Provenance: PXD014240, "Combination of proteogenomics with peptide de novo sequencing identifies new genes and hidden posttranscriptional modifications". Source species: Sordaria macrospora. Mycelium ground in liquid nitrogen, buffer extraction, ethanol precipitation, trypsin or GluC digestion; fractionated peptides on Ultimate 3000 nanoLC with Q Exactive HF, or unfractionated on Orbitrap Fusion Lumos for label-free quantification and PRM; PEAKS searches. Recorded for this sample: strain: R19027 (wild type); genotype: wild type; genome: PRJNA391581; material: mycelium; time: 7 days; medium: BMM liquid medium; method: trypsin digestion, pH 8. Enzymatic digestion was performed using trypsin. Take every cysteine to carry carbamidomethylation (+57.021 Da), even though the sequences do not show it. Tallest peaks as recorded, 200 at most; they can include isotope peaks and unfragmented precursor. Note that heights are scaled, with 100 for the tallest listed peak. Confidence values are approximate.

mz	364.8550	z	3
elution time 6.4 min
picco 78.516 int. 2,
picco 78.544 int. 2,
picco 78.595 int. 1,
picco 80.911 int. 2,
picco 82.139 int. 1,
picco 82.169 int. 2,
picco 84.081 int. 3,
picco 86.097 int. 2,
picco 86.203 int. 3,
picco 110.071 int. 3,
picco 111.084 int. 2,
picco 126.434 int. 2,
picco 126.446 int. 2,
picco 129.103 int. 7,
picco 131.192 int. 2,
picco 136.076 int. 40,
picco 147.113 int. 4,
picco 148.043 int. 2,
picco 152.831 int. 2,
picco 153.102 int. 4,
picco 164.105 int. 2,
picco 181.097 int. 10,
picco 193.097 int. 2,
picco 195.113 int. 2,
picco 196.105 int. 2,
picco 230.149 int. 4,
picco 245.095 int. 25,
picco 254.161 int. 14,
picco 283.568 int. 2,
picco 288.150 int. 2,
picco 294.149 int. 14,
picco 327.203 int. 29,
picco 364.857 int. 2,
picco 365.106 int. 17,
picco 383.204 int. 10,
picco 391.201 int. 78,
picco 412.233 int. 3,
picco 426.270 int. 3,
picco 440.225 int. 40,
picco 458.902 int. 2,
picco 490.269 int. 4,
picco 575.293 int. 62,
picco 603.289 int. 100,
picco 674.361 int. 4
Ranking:
  RPEGYVPM(ox)K [high]
Mods: oxidation on M8; Formula: C48H77N13O14S; Cleavages seen: 7 of 8; Protein: Uncharacterized protein (SMACR_06085, A0A8S8ZPP3); Residues: 288-296; Organism: Sordaria macrospora; Measured neutral mass: 1091.543 Da
Fragment assignments:
y1 +K: 147.113
y2 +M(ox): 294.149
y3 +P: 391.201
y3++: 196.105
y4 +V: 490.269
b2 +RP: 254.161
b3 +E: 383.204
b4 +G: 440.225
b5 +Y: 603.289
y1-H2O: 129.103
y2-CH4SO: 230.149
y3-CH4SO: 327.203
y3-CH4SO++: 164.105
y4-CH4SO: 426.270
a4: 412.233
a5: 575.293
parent+++: 364.857
int. PM(ox): 245.095
immonium K-NH3: 84.081
immonium Y: 136.076